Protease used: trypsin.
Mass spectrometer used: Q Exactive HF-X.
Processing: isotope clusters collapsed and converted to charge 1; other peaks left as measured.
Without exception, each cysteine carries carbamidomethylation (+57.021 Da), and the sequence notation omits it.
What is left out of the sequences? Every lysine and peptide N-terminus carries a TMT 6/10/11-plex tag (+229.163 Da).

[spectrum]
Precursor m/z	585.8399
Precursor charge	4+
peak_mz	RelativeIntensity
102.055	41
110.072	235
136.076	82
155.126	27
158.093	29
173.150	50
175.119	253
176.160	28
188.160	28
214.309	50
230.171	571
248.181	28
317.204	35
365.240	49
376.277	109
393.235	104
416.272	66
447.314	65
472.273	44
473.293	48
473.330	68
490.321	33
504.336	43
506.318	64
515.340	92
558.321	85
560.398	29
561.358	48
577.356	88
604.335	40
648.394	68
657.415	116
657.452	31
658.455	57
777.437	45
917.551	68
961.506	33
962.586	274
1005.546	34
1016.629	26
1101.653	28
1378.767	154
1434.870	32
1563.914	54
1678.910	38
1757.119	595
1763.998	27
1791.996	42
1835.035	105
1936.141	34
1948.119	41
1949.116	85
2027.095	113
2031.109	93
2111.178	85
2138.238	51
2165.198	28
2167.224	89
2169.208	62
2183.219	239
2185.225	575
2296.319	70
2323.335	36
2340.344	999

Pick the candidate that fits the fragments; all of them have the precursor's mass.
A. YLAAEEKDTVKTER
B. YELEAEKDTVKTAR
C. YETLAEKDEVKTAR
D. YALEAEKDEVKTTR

A = YLAAEEKDTVKTER. b and y ions matched to peaks: 14 for A, 3 for B, 3 for C and 10 for D.

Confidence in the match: 99%
Peak identities: 2340.344 -> precursor, 230.171 -> whole tag, 962.586 -> y6, 175.119 -> y1, 1378.767 -> b8, 1835.035 -> y12, 393.235 -> b1, 577.356 -> b3, 1949.116 -> y13 isotope, 136.076 -> Imm-Y, 648.394 -> b4, 506.318 -> b2, 1563.914 -> y9, 365.240 -> a1, 777.437 -> b5, 102.055 -> Imm-E, 1948.119 -> y13, 1936.141 -> b11, 1434.870 -> y8, 158.093 -> y1-NH3, 1763.998 -> y11